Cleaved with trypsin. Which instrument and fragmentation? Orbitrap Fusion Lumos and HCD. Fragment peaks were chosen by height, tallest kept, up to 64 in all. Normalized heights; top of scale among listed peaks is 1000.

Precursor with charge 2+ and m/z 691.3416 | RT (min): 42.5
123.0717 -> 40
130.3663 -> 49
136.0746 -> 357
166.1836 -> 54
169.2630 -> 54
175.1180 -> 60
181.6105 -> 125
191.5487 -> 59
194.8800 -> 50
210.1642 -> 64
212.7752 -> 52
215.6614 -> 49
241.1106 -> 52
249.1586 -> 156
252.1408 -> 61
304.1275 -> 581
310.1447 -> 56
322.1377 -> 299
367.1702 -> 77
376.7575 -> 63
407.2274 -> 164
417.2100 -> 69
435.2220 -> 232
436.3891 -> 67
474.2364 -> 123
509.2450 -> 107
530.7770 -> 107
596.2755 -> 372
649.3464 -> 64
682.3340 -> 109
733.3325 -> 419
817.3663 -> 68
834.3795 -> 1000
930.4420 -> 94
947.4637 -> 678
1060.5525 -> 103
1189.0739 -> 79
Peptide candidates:
#1 ASYLITHSGNYR: 99%
Explained intensity: 81%
Bonds covered: 7 of 11
Cleavage: one end was not made by the enzyme
Residues whose order the peaks leave open: A1-Y3, G9-Y11
Peak assignments: 175.1180 y1; 509.2450 y4; 596.2755 y5; 733.3325 y6; 367.1702 y6^2; 834.3795 y7; 947.4637 y8; 474.2364 y8^2; 1060.5525 y9; 530.7770 y9^2; 322.1377 b3; 435.2220 b4; 649.3464 b6; 930.4420 y8-NH3; 304.1275 b3-H2O; 417.2100 b4-H2O; 407.2274 a4; 682.3340 precursor-H2O^2; 136.0746 Y immonium